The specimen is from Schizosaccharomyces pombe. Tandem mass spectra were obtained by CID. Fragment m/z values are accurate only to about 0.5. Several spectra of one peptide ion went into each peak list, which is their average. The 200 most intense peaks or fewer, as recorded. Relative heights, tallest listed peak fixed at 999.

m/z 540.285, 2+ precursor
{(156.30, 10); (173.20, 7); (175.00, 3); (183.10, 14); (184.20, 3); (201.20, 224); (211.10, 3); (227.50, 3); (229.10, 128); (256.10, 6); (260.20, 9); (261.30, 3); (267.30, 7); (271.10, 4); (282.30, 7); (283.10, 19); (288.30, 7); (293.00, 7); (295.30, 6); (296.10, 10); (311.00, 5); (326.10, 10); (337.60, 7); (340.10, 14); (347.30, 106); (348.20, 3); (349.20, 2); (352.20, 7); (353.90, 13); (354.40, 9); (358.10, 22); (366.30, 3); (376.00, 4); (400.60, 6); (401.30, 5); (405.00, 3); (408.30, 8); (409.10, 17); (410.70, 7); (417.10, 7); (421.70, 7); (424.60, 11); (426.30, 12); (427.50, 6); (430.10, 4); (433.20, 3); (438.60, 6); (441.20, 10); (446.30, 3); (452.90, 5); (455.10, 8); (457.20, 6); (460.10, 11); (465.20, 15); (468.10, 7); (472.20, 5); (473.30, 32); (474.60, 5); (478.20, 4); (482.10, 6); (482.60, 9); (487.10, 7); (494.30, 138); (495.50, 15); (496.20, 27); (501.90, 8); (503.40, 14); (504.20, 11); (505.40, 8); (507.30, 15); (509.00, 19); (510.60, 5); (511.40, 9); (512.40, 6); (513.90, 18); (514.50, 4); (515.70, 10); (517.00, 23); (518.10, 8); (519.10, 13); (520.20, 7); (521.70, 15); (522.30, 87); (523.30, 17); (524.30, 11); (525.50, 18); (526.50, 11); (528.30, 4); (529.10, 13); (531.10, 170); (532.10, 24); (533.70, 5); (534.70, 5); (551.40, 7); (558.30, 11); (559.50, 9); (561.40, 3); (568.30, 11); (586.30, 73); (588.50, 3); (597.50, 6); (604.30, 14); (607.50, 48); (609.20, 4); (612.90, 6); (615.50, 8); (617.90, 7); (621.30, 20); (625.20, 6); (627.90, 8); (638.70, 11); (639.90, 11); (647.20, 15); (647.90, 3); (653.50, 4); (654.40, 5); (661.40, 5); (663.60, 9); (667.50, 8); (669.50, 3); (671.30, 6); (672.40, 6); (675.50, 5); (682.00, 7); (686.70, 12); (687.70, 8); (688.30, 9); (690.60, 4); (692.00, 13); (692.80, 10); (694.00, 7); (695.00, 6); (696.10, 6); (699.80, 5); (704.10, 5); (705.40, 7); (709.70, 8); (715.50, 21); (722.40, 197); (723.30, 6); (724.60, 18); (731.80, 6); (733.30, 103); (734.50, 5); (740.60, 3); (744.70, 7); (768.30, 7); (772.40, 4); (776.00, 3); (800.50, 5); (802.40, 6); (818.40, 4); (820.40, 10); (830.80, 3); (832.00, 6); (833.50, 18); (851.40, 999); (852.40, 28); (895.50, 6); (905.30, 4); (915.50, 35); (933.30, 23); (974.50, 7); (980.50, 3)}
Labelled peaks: 347.30: y3+; 494.30: y4+; 607.50: y5+; 722.40: y6+; 851.40: y7+; 229.10: b2+; 358.10: b3+; 473.30: b4+; 586.30: b5+; 733.30: b6+; 933.30: b8+; 715.50: b6-H2O+; 915.50: b8-H2O+; 201.20: a2+; 531.10: prec-H2O++; 723.30: y6+ iso1; 852.40: y7+ iso1
Possible sequences:
1. DIEDLFSIK, 0.99
Modified residues: none
Elemental formula: C49H78N10O17
Explained intensity: 65%
Taxon: Schizosaccharomyces pombe
Residues the ladder does not order: D1-I2, S7-I8